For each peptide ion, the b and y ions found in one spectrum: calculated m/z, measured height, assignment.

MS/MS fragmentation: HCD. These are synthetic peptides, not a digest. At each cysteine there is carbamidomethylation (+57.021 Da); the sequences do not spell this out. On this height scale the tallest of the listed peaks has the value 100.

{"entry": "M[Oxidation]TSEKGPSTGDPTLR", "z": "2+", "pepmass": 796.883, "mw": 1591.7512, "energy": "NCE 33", "mz": [175.119, 249.090, 288.203, 336.122, 465.165, 486.303, 564.804, 593.260, 601.330, 629.325, 650.281, 658.352, 672.841, 723.365, 759.400, 846.432, 943.484, 1000.506, 1107.462, 1128.601, 1257.643, 1344.675, 1445.723], "intensity": [9, 19, 1, 3, 5, 100, 11, 3, 1, 2, 6, 5, 6, 2, 3, 3, 29, 68, 14, 13, 5, 4, 1], "ion": ["y1", "b2", "y2", "b3", "b4", "y4", "y11^2+", "b5", "y5", "y12^2+", "b6", "y6", "y13^2+", "y14^2+", "y7", "y8", "y9", "y10", "b11", "y11", "y12", "y13", "y14"]}

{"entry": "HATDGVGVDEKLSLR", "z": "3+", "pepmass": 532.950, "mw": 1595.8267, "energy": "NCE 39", "mz": [175.119, 209.103, 288.203, 308.711, 373.232, 375.235, 425.178, 430.745, 482.199, 488.319, 508.790, 581.268, 616.414, 638.289, 737.358, 745.457, 852.385, 860.484, 1016.573], "intensity": [96, 100, 9, 10, 9, 47, 15, 14, 52, 85, 13, 29, 34, 43, 9, 31, 7, 49, 36], "ion": ["y1", "b2", "y2", "y5^2+", "y6^2+", "y3", "b4", "y7^2+", "b5", "y4", "y9^2+", "b6", "y5", "b7", "b8", "y6", "b9", "y7", "y9"]}

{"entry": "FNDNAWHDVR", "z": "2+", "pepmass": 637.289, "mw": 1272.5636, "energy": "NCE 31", "mz": [175.119, 262.119, 274.187, 356.680, 377.146, 389.214, 392.198, 449.220, 491.188, 506.733, 526.273, 562.226, 563.755, 712.353, 748.305, 783.390, 885.364, 897.433, 1000.391, 1012.460, 1099.459, 1126.502], "intensity": [16, 16, 100, 3, 9, 17, 4, 6, 5, 9, 44, 9, 14, 46, 2, 25, 5, 20, 13, 32, 2, 11], "ion": ["y1", "b2", "y2", "y5^2+", "b3", "y3", "y6^2+", "y7^2+", "b4", "y8^2+", "y4", "b5", "y9^2+", "y5", "b6", "y6", "b7", "y7", "b8", "y8", "b9", "y9"]}

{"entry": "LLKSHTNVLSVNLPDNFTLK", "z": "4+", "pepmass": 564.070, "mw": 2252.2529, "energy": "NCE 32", "mz": [147.113, 227.175, 260.197, 361.245, 365.217, 397.730, 417.721, 447.264, 474.263, 503.806, 508.313, 547.322, 579.361, 596.856, 604.660, 622.356, 624.335, 653.878, 710.420, 737.383, 834.436, 893.520, 947.520, 1006.604], "intensity": [15, 15, 9, 7, 3, 3, 73, 13, 6, 20, 6, 42, 2, 15, 2, 16, 2, 35, 3, 23, 100, 6, 4, 6], "ion": ["y1", "b2", "y2", "y3", "b10^3+", "b7^2+", "y7^2+", "b8^2+", "y8^2+", "b9^2+", "y4", "b10^2+", "b5", "b11^2+", "y16^3+", "y5", "y11^2+", "b12^2+", "b13^2+", "y6", "y7", "b8", "y8", "b9"]}

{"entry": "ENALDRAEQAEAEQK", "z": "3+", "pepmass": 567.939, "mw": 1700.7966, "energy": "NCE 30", "mz": [147.113, 244.093, 275.171, 315.130, 404.214, 475.251, 580.289, 604.294, 637.802, 675.331, 694.344, 729.863, 786.884, 803.389, 899.422, 932.432, 1003.469], "intensity": [14, 16, 18, 8, 7, 38, 20, 40, 100, 55, 86, 94, 15, 18, 5, 4, 2], "ion": ["y1", "b2", "y2", "b3", "y3", "y4", "y10^2+", "y5", "y11^2+", "y6", "y12^2+", "y13^2+", "y14^2+", "y7", "b8", "y8", "y9"]}